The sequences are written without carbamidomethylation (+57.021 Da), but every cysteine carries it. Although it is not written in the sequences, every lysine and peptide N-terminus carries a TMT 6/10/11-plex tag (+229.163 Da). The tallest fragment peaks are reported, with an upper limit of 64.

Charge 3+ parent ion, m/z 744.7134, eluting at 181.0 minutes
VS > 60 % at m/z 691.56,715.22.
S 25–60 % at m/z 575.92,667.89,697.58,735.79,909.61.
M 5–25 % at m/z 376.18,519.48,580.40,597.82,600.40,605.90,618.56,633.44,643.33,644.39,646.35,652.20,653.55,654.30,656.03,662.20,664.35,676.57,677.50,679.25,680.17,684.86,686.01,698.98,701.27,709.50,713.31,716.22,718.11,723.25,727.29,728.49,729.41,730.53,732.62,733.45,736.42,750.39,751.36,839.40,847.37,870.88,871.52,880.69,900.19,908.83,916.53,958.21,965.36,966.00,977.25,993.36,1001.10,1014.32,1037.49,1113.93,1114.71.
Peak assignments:
839.40  y10
664.35  b4
909.61  b7
1037.49  b8
575.92  b9^2+
633.44  b10^2+
697.58  b11^2+
1001.10  b18^2+
646.35  b4-H2O
733.45  b5-H2O
871.52  b15-H2O^2+
Top hit: ASYISSAQLDQPDPGAVAAAA
Reliability: 90%
Runners-up: none found
Modifications: only the fixed ones | Molecular formula: C94[13C]4H155N24[15N]O34 | Mass error: -4.0 ppm | Bonds covered: 7 of 20 | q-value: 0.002 | Organism: Rattus norvegicus | Observed mass: 2231.118 Da

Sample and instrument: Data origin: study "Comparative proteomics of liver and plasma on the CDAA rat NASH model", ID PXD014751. Sample origin: Rattus norvegicus. Sample conditions: strain: Han Wistar (RjHan:WI); time: 12 weeks on diet; diet: CDAA and CSAA animals mixed in one TMT plex. Proteolytic enzyme: trypsin. Fragmentation by CID; spectra measured on Orbitrap Fusion Lumos. Expect fragment mass errors of up to 0.5 m/z.